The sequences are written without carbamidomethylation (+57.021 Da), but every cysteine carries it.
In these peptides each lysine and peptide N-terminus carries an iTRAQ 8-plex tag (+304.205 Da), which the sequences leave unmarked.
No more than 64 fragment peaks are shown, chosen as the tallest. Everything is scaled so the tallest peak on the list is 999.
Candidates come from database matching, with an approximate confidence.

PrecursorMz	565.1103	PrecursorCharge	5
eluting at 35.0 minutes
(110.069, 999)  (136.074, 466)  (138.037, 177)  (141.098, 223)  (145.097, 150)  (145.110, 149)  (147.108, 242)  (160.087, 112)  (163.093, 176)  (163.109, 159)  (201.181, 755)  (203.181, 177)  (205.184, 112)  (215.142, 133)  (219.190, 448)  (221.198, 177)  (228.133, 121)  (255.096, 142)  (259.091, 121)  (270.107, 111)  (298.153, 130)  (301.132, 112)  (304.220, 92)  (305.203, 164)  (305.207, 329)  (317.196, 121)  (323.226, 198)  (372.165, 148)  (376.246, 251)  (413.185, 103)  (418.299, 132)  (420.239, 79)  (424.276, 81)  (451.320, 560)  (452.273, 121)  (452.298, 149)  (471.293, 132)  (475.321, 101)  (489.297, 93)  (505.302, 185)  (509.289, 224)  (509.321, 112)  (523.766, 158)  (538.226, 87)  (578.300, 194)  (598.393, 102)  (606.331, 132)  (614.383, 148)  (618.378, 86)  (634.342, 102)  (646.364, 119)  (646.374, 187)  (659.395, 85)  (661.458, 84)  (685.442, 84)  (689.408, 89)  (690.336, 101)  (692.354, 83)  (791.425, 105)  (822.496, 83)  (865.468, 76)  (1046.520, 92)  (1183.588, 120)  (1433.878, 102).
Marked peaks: 451.320 is y1 +K; 614.383 is y2 +Y; 509.289 is y10+++; 646.364 is b3 +FGH; 1046.520 is b7; 523.766 is b7++; 1183.588 is b8 +H; 618.378 is a3; 372.165 is int YHA; 110.069 is H immonium; 136.074 is Y immonium
Ranking:
#1 FGHIDGDHLTLLNVYHAYK (prob. 90%)
PTMs: only the fixed ones | Molecular formula: C117[13C]14H197N33[15N]2O34 | Mass error: -0.8 ppm | Share of listed intensity explained: 28% | Backbone bonds with an ion: 6 of 18

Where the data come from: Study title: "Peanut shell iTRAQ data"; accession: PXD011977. The biological material was derived from Arachis hypogaea. The sample: run type: fraction series; material: shell; extract: high-pH reversed-phase peptide fraction; itraq channels: mixed treatment conditions. The sample was digested using trypsin. Instrument of acquisition: TripleTOF 5600.